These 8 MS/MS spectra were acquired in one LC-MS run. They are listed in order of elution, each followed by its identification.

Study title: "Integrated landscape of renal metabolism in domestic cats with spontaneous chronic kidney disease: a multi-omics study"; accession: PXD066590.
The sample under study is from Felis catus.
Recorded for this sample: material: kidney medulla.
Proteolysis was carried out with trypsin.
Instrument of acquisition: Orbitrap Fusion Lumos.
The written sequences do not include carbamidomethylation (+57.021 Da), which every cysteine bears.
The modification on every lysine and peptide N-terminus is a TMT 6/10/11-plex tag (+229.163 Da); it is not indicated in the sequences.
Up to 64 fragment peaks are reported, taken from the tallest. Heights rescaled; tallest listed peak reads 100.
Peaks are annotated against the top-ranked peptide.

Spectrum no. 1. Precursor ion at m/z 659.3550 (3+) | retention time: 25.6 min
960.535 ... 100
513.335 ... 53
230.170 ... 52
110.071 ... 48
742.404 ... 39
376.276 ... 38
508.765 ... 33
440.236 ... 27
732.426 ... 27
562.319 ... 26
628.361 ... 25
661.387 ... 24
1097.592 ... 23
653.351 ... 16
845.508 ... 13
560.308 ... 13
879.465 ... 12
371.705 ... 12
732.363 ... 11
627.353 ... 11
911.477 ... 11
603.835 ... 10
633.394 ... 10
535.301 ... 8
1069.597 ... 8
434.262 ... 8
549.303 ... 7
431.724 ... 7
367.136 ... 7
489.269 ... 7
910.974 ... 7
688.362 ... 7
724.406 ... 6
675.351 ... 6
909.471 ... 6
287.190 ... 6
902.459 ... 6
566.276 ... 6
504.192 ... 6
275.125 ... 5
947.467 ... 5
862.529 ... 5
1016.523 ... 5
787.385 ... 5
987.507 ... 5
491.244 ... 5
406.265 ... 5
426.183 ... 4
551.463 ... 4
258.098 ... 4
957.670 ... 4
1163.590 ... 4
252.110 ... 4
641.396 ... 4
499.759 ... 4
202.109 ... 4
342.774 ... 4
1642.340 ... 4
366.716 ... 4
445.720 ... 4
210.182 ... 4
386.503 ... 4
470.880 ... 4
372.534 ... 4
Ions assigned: {"y1": 376.28, "y2": 513.34, "y3": 628.36, "y4": 742.40, "y4 2+": 371.71, "y5": 879.47, "y5 2+": 440.24, "y6": 1016.52, "y6 2+": 508.77, "y7 2+": 566.28, "b1": 287.19, "b2": 434.26, "b3": 562.32, "b4": 661.39, "b5": 732.43, "b6": 845.51, "b7": 960.54, "b8": 1097.59, "b8 2+": 549.30, "b11 2+": 732.36, "y5-NH3 2+": 431.72, "y6-H2O 2+": 499.76, "a2": 406.27, "a4": 633.39, "a8": 1069.60, "precursor-H2O 3+": 653.35, "int(HN)": 252.11, "int(HH)": 275.13, "int(HND)": 367.14, "int(DHHN)": 504.19, "H immonium": 110.07, "intact tag": 230.17}
Top candidate: GFQVALDHHNDHK, almost certain

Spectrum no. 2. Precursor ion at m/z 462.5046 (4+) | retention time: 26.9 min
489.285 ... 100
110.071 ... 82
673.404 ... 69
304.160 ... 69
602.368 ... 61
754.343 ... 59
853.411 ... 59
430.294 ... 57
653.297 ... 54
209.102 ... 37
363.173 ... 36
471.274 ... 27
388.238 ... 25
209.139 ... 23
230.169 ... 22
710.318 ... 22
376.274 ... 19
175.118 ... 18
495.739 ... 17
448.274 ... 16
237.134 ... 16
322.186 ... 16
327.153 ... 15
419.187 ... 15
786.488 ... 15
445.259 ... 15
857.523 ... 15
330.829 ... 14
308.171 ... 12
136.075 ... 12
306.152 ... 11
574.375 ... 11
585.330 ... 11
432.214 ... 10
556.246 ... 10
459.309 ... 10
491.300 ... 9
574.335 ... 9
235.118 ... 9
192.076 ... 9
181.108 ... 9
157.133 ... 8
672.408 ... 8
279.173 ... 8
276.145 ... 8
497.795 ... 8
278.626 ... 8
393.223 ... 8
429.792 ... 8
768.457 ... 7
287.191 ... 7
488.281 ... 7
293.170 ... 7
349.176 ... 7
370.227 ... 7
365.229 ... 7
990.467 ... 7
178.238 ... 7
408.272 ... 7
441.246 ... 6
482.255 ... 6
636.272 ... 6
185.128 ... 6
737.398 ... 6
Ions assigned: {"y1": 175.12, "y2": 304.16, "y3": 419.19, "y4": 556.25, "y4 2+": 278.63, "y5": 653.30, "y5 2+": 327.15, "y6": 754.34, "y7": 853.41, "y8": 990.47, "y8 2+": 495.74, "y8 3+": 330.83, "b1": 287.19, "b2": 388.24, "b3": 489.29, "b4": 602.37, "b5": 673.40, "b6": 786.49, "b7": 857.52, "b8 2+": 497.80, "y5-NH3": 636.27, "b2-H2O": 370.23, "b3-H2O": 471.27, "a4": 574.38, "int(LA-CO)": 157.13, "int(AH-CO)": 181.11, "int(LA)": 185.13, "int(AH)": 209.10, "int(HV-CO)": 209.14, "int(PH)": 235.12, "int(HV)": 237.13, "int(AHV)": 308.17, "int(LAH)": 322.19, "int(ALAH)": 393.22, "H immonium": 110.07, "intact tag": 230.17}
Top candidate: GTTLALAHVTPHDER, almost certain

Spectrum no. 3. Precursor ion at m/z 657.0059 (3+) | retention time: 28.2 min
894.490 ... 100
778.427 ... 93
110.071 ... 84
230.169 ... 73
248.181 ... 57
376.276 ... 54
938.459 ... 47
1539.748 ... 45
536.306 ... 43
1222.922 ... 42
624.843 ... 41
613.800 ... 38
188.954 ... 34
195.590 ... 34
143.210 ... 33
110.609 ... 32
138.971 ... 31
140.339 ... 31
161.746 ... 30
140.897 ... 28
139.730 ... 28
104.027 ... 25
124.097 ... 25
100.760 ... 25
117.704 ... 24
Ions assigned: {"y1": 376.28, "y2": 536.31, "y4": 778.43, "y5": 938.46, "b6": 894.49, "H immonium": 110.07, "intact tag": 230.17}
Top candidate: LHVEGEHCELCK, highly likely

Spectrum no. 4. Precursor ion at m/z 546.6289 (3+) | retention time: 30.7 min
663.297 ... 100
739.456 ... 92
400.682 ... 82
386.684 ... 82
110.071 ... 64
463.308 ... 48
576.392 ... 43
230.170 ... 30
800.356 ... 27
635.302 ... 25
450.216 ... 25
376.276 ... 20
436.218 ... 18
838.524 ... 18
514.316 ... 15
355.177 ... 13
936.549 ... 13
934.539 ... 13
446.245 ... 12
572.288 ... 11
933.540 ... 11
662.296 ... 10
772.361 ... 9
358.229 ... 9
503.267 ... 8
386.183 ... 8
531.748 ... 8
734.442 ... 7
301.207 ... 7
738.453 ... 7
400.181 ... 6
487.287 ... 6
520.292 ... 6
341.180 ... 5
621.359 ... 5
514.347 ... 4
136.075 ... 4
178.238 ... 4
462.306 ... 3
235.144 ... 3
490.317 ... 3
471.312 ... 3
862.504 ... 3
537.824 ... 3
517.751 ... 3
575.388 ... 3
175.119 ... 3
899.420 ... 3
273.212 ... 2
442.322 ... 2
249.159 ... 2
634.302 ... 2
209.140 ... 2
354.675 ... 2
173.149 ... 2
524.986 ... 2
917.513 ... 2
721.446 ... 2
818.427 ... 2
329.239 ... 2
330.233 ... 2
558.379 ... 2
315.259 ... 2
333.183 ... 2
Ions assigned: {"y1": 376.28, "y2": 463.31, "y3": 576.39, "y4": 739.46, "y5": 838.52, "b2": 446.25, "b3": 503.27, "b4": 663.30, "b5": 800.36, "b5 2+": 400.68, "b6": 899.42, "b6 2+": 450.22, "b7 2+": 531.75, "y3-H2O": 558.38, "y4-H2O": 721.45, "a4": 635.30, "a5": 772.36, "H immonium": 110.07, "Y immonium": 136.08, "intact tag": 230.17}
Top candidate: TDGCHVYLSK, almost certain

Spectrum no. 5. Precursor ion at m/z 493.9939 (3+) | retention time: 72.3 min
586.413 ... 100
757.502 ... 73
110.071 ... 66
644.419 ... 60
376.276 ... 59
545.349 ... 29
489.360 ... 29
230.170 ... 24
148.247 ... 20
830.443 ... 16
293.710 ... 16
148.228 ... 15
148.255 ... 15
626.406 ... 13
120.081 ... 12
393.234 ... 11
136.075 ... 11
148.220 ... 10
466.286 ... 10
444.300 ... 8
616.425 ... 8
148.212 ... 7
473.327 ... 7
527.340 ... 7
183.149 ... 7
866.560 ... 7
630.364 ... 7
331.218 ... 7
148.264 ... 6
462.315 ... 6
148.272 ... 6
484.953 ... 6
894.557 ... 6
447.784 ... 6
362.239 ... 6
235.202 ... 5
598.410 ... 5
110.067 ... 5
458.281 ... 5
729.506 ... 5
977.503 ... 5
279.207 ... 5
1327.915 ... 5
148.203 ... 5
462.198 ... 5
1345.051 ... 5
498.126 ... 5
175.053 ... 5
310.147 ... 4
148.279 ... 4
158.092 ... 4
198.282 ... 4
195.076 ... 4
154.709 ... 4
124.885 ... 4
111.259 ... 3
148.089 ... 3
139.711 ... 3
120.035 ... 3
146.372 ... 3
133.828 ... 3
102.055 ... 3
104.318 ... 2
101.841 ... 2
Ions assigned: {"y1": 376.28, "y2": 489.36, "y3": 586.41, "y3 2+": 293.71, "y4 2+": 362.24, "b1": 331.22, "b2": 444.30, "b3": 545.35, "b4": 644.42, "b5": 757.50, "b6": 894.56, "b6 2+": 447.78, "b3-H2O": 527.34, "b4-H2O": 626.41, "a4": 616.43, "a5": 729.51, "H immonium": 110.07, "intact tag": 230.17}
Top candidate: TLTVLHPLK, almost certain

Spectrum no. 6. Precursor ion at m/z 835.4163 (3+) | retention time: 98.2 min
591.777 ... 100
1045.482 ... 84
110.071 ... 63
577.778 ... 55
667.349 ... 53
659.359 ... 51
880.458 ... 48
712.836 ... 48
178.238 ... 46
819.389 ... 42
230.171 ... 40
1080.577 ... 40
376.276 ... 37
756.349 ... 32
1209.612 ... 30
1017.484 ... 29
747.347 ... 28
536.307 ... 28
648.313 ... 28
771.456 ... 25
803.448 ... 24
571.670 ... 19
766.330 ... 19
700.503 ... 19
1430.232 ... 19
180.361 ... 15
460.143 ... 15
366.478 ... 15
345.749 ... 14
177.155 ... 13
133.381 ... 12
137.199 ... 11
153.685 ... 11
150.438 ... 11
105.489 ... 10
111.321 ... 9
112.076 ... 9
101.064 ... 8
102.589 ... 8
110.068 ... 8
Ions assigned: {"y1": 376.28, "y2": 536.31, "y3": 667.35, "y5": 880.46, "y7": 1080.58, "y8": 1209.61, "b4": 659.36, "b5": 819.39, "b7": 1045.48, "b8 2+": 591.78, "b9 2+": 648.31, "b10 2+": 712.84, "b11 2+": 756.35, "b11-H2O 2+": 747.35, "a7": 1017.48, "H immonium": 110.07, "intact tag": 230.17}
Top candidate: ISNDCPEHLESINVMCK, almost certain

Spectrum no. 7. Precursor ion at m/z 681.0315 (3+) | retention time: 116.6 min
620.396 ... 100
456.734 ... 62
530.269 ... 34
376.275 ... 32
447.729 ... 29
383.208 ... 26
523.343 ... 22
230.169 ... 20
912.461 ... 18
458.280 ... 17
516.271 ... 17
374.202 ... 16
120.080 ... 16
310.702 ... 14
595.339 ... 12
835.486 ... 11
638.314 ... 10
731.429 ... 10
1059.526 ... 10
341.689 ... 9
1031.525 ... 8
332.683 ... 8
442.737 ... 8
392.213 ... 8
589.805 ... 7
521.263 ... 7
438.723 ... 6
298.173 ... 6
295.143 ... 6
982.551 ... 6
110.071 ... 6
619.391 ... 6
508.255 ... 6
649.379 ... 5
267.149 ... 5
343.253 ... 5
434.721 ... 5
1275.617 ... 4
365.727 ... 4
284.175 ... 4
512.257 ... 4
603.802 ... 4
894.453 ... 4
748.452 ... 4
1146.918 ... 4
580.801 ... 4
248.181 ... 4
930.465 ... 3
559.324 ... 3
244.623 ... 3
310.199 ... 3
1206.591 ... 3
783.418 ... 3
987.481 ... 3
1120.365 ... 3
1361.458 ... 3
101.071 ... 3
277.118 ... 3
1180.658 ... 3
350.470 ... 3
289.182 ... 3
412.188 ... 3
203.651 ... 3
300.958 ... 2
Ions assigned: {"y1": 376.28, "y2": 523.34, "y3": 620.40, "y3 2+": 310.70, "y4": 748.45, "y5": 835.49, "y6": 982.55, "b1": 343.25, "b2": 458.28, "b3": 595.34, "b3 2+": 298.17, "b4 2+": 341.69, "b5": 783.42, "b5 2+": 392.21, "b6": 912.46, "b6 2+": 456.73, "b7": 1059.53, "b7 2+": 530.27, "b8": 1206.59, "b8 2+": 603.80, "y4-NH3": 731.43, "b4-H2O 2+": 332.68, "b5-H2O 2+": 383.21, "b6-H2O": 894.45, "b6-H2O 2+": 447.73, "b7-H2O 2+": 521.26, "b9-H2O": 1275.62, "b9-H2O 2+": 638.31, "int(FF-CO)": 267.15, "int(EF)": 277.12, "int(FF)": 295.14, "Q immonium": 101.07, "H immonium": 110.07, "F immonium": 120.08, "intact tag": 230.17}
Top candidate: LDHSTEFFSQPFK, almost certain

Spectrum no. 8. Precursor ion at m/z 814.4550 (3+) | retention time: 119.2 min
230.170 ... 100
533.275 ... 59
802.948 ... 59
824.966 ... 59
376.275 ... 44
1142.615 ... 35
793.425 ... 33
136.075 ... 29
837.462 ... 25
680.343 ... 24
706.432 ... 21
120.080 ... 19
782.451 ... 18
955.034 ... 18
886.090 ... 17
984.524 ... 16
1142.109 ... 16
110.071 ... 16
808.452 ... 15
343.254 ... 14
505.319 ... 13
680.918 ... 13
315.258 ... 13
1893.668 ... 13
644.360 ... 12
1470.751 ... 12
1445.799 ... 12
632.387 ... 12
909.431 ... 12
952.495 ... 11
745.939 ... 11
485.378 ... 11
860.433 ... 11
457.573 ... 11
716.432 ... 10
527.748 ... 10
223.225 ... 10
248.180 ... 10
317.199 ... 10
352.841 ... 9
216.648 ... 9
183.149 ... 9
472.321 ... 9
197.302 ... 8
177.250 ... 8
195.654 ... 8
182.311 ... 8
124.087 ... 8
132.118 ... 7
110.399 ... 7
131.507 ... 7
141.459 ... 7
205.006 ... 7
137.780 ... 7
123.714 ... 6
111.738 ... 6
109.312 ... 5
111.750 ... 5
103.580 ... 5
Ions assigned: {"y1": 376.28, "y2": 505.32, "y5": 837.46, "y6": 952.50, "y10 2+": 824.97, "y12 2+": 955.03, "b1": 317.20, "b3": 533.28, "b4": 680.34, "b5": 793.43, "b8 2+": 680.92, "b10 2+": 802.95, "precursor-H2O 3+": 808.45, "F immonium": 120.08, "intact tag": 230.17}
Top candidate: STDFIPIKEDFGQEK, almost certain